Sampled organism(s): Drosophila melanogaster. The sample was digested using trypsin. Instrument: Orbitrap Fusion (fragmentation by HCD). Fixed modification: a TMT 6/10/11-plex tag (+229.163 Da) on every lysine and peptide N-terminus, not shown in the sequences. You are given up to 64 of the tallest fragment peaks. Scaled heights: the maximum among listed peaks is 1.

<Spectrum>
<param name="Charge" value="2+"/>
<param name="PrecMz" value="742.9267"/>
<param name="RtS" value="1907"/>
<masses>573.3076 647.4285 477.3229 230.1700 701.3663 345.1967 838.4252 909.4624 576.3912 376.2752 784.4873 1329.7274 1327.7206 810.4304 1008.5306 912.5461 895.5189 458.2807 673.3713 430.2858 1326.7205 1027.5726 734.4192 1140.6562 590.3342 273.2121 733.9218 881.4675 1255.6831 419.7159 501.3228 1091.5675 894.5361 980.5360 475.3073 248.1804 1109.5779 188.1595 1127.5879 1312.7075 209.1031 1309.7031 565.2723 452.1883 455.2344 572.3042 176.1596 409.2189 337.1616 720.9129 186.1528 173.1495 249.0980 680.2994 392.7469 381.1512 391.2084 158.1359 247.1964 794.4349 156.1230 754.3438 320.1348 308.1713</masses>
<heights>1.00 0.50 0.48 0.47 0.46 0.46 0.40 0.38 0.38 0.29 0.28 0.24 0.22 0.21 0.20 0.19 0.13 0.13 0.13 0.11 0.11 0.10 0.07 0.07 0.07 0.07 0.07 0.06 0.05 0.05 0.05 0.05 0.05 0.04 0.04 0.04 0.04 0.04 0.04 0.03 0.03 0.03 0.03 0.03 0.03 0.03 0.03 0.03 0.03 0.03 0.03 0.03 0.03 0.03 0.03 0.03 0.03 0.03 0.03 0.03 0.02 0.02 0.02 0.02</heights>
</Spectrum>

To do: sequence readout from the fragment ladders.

The precursor at m/z 742.9267 with charge 2+ has a neutral mass of 1483.839 Da.

y ions read from the C-terminal end; the starting point is water plus a proton (19.018):
y1 376.2752: +357.2574 = K(+229.16)
y2 477.3229: +101.0477 = T
y3 576.3912: +99.0683 = V
y4 647.4285: +71.0373 = A
y5 784.4873: +137.0588 = H
y6 912.5461: +128.0588 = Q
y7 1027.5726: +115.0265 = D
y8 1140.6562: +113.0836 = L/I
End of the y ladder to MH+: 344.19 = D with the terminal +229.16

With a proton (1.007) as the starting point, the b ladder from the N-terminus reads:
b1 345.1967: +344.1894 = D with the terminal +229.16
b2 458.2807: +113.0840 = L/I
b3 573.3076: +115.0269 = D
b4 701.3663: +128.0587 = Q
b5 838.4252: +137.0589 = H
b6 909.4624: +71.0372 = A
b7 1008.5306: +99.0682 = V
b8 1109.5779: +101.0473 = T
From the end of the b ladder to the whole peptide (MH+, less water): 357.26 = K(+229.16)

The matching peptide is DIDQHAVTK; 1483.840 Da is its calculated mass. The masses do not tell L from I, so that choice is not read from the ladders.

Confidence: 0.99
Fragment annotation:
573.3076	b3
647.4285	y4
477.3229	y2
230.1700	tag ion
701.3663	b4
345.1967	b1
838.4252	b5
909.4624	b6
576.3912	y3
376.2752	y1
784.4873	y5
810.4304	a5
1008.5306	b7
912.5461	y6
895.5189	y6-NH3
458.2807	b2
673.3713	a4
430.2858	a2
1027.5726	y7
734.4192	precursor-NH3++
1140.6562	y8
733.9218	precursor-H2O++
881.4675	a6
419.7159	b5++
1091.5675	b8-H2O
894.5361	y6-H2O
980.5360	a7
1109.5779	b8
209.1031	int HA
452.1883	int DQHA
455.2344	b6++
409.2189	int HAVT
337.1616	int QHA
392.7469	y5++
381.1512	int DQH
308.1713	int HAV